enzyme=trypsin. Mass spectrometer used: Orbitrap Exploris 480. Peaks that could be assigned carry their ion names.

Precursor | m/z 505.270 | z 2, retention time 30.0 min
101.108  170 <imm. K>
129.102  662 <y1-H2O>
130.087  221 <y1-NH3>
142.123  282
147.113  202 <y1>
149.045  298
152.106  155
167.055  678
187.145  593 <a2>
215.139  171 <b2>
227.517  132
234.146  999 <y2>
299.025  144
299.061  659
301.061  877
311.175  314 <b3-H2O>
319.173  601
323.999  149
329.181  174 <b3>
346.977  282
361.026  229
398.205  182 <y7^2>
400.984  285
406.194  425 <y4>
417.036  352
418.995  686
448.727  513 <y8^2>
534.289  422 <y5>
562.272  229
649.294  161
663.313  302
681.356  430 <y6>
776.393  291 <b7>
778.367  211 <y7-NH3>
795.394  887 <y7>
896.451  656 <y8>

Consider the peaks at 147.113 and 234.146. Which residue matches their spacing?
The observed gap, 87.033, agrees with the residue mass of serine (S), 87.032.

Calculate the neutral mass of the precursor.
In daltons, 1008.525, from (m/z − 1.00728) × 2.

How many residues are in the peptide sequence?
It contains 9 residues.

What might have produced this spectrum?
LTNFKGDSK, probability 99%

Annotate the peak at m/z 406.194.
m/z 406.194 = y4; the last 4 residues (GDSK), charge 1+.

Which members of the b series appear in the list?
b2, b3 and b7.